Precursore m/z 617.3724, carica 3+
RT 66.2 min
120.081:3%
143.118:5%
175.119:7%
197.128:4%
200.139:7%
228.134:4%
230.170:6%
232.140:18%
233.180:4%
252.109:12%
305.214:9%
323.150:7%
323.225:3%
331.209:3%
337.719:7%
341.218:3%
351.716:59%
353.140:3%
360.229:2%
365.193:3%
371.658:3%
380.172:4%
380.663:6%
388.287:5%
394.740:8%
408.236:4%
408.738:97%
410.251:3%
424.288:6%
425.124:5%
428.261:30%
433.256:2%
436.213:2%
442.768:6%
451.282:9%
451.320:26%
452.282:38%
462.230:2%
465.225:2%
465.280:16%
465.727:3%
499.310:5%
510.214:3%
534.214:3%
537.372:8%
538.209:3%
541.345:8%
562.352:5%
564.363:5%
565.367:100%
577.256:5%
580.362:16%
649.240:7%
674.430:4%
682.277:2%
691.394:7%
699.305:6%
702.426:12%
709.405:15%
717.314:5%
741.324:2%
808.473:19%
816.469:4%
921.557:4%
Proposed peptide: (+304.21)-FLHNLIVEEK(+304.21) (confident, 99%)
Calculated mass: 1849.0959 Da
Peak labels: imm F (120.08), internal-NL-CO (200.14), internal-NL (228.13), internal-HN (252.11), tag ion (305.21), internal-NLI (341.22), b3++ (351.72), internal-LHN (365.19), b4++ (408.74), a1 (424.29), y1 (451.32), b1 (452.28), b5++ (465.28), a2 (537.37), y2-H2O (562.35), b2 (565.37), y2 (580.36), a3 (674.43), y3-H2O (691.39), b3 (702.43), y3 (709.41), y4 (808.47), b4 (816.47), y5 (921.56)

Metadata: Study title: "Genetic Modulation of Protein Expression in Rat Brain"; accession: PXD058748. Biological source: Rattus norvegicus. The sample: material: whole brain. Peptides were produced with trypsin as the protease. Fragmentation: HCD; instrument: Orbitrap Fusion.